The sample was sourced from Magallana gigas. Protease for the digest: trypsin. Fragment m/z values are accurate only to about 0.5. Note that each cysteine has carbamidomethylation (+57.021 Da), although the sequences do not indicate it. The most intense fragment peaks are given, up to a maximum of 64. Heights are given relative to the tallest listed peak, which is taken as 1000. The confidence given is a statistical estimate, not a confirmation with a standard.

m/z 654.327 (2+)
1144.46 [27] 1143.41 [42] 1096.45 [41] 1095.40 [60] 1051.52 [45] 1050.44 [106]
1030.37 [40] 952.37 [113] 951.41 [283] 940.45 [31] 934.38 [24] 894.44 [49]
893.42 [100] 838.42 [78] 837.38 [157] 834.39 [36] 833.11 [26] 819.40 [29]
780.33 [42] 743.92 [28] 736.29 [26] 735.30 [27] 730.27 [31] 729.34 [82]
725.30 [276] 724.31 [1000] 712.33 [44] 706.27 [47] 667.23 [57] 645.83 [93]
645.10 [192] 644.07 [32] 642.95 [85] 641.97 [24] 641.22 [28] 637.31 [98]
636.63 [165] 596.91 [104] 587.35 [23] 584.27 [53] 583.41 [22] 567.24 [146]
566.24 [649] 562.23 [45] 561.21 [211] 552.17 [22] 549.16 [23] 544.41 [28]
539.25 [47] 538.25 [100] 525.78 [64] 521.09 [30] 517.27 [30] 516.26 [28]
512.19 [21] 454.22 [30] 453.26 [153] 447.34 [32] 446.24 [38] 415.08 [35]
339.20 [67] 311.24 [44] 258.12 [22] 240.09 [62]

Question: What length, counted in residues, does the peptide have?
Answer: Number of residues: 11.

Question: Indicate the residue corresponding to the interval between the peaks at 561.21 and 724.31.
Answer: The two peaks differ by 163.10; this matches tyrosine (Y), residue mass 163.06.

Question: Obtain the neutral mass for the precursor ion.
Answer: 1306.639 Da, i.e. (m/z − 1.00728) × 2.

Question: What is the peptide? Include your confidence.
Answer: EQVNIYDDALK (99%)

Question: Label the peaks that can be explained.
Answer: 446.24 y4+, 561.21 y5+, 724.31 y6+, 837.38 y7+, 951.41 y8+, 1050.44 y9+, 525.78 y9++, 258.12 b2+, 584.27 b5+, 706.27 y6-H2O+, 819.40 y7-H2O+, 934.38 y8-NH3+, 240.09 b2-H2O+, 339.20 b3-H2O+, 453.26 b4-H2O+, 566.24 b5-H2O+, 729.34 b6-H2O+, 1030.37 b9-H2O+, 1143.41 b10-H2O+, 834.39 a7+, 645.10 precursor-H2O++, 562.23 y5+ isotope, 725.30 y6+ isotope, 838.42 y7+ isotope, 952.37 y8+ isotope, 1051.52 y9+ isotope